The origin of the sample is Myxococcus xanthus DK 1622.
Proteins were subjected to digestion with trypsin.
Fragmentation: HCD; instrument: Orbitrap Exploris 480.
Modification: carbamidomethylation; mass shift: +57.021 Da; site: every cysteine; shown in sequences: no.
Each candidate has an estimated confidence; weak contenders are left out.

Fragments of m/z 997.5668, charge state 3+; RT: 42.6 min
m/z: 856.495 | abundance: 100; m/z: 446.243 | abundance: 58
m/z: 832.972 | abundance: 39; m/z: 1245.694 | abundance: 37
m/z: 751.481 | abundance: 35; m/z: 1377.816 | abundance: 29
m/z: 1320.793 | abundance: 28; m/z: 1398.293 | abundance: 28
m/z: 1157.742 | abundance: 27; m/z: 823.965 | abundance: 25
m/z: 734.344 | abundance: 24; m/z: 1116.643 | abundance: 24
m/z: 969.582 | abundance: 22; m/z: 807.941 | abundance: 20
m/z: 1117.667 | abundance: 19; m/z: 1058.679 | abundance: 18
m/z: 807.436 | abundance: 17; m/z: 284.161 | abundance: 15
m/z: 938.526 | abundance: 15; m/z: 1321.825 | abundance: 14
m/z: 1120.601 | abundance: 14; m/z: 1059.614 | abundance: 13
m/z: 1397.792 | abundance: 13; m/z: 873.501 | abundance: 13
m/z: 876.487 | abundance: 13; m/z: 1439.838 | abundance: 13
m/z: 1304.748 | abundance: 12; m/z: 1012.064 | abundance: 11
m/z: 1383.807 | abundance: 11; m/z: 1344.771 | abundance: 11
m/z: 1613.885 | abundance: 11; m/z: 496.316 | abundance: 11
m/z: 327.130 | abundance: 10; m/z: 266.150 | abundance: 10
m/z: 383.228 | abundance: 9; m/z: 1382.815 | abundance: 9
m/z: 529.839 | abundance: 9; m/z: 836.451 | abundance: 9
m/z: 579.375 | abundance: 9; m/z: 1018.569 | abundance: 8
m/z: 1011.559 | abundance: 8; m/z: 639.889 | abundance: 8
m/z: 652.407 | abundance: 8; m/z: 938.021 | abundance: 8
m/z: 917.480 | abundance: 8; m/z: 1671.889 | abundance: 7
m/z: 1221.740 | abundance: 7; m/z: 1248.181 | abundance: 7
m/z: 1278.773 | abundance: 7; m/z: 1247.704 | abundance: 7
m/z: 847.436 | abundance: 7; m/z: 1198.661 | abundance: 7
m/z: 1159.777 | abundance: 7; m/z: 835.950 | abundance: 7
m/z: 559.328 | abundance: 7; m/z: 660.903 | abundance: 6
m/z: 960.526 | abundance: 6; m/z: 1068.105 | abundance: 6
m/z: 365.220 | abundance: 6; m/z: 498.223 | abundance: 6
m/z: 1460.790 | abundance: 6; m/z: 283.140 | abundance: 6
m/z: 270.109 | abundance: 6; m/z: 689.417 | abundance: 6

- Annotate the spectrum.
  446.243 → y4
559.328 → y5 +L
856.495 → y8 +PSL
969.582 → y9 +L
1116.643 → y10 +F
1245.694 → y11 +E
1344.771 → y12 +V
1613.885 → y15 +PGD
807.436 → y15 2+
835.950 → y16 2+ +G
917.480 → y17 2+ +Y
1120.601 → y21 2+
1198.661 → y22 2+ +R
1248.181 → y23 2+ +V
1304.748 → y24 2+ +I
1397.792 → y26 2+ +SV
284.161 → b3 +VPS
383.228 → b4 +V
496.316 → b5 +I
751.481 → b7 +VR
1058.679 → b10 +PPI
529.839 → b10 2+
1157.742 → b11 +V
579.375 → b11 2+
1320.793 → b12 +Y
660.903 → b12 2+
1377.816 → b13 +G
689.417 → b13 2+
823.965 → b16 2+ +PGD
873.501 → b17 2+ +V
938.021 → b18 2+ +E
1011.559 → b19 2+ +F
1068.105 → b20 2+ +L
266.150 → b3-H2O
365.220 → b4-H2O
270.109 → internal PGD
327.130 → internal GPGD
498.223 → internal PGDVE
807.941 → y15 2+ isotope
836.451 → y16 2+ isotope
938.526 → b18 2+ isotope
1012.064 → b19 2+ isotope
1398.293 → y26 2+ isotope

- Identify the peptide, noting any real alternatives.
  VPSVIVRPPIVYGPGDVEFLPSLLPMAK
Conf.: very high, 99%